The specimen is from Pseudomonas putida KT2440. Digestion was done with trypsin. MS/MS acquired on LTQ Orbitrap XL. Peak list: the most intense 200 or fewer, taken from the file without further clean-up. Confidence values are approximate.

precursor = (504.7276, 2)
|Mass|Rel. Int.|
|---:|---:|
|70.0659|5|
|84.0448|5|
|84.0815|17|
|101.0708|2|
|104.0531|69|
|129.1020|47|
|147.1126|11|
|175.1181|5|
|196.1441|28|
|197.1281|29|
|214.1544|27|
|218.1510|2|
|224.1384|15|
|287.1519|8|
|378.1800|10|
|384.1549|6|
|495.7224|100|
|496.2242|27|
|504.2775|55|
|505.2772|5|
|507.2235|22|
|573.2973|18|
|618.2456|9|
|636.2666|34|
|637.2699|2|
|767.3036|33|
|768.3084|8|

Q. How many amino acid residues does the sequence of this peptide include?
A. The peptide is 8 residues long.

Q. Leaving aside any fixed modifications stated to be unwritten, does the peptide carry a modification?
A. Modified: yes (carbamidomethylation on C6).

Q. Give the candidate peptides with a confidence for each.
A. QLMEEC(cam)AK (confidence 99%)

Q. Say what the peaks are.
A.
| m/z | ion |
|---|---|
| 84.0448 | immonium E-H2O |
| 84.0815 | immonium K-NH3 |
| 101.0708 | a1 |
| 104.0531 | immonium M |
| 129.1020 | y1-H2O |
| 147.1126 | y1 |
| 214.1544 | a2 |
| 218.1510 | y2 |
| 224.1384 | b2-H2O |
| 378.1800 | y3 |
| 384.1549 | y6²⁺ |
| 495.7224 | precursor-H2O²⁺ |
| 496.2242 | precursor-H2O²⁺+i |
| 507.2235 | y4 |
| 618.2456 | y5-H2O |
| 636.2666 | y5 |
| 637.2699 | y5+i |
| 767.3036 | y6 |
| 768.3084 | y6+i |

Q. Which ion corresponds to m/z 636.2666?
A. The ion at m/z 636.2666 is y5, corresponding to the last 5 residues (EECAK), charge 1+.